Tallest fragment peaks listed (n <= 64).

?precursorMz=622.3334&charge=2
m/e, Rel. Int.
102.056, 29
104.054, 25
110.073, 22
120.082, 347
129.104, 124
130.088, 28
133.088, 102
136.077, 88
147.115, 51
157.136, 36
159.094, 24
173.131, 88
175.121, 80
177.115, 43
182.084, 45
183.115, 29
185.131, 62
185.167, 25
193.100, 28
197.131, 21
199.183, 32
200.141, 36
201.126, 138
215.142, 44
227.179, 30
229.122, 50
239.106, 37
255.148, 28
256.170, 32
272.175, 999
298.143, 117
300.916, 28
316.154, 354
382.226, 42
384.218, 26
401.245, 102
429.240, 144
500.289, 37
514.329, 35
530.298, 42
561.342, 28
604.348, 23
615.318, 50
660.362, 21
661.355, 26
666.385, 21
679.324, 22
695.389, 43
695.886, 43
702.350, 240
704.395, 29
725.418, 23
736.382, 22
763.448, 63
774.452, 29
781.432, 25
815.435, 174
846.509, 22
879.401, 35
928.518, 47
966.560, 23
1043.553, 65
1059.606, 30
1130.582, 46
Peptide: LSDLLSDLDPR
Conf.: highly likely, 90%
Theoretical neutral mass: 1242.6456 Da
Precursor error: +5.4 ppm
Bonds covered: 9 of 10
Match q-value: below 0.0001
Neutral mass: 1242.652 Da
Fragment annotation:
  272.18 y2
  316.15 b3
  702.35 y6
  815.44 y7
  429.24 b4
  201.13 b2
  298.14 b3-18
  401.25 a4
  173.13 a2
  175.12 y1
  1043.55 y9
  615.32 y5
  229.12 int. DL
  928.52 y8
  1130.58 y10
  500.29 y4
  199.18 int. LL-28
  227.18 int. LL
  183.12 b2-18
  255.15 y2-17

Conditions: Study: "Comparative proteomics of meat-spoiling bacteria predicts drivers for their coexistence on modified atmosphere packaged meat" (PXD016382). Sample details: material: bacterial cells; medium: meat simulation medium; time: exponential growth phase. Enzyme used for proteolysis: trypsin. Spectra from Q Exactive HF-X, fragmentation method HCD.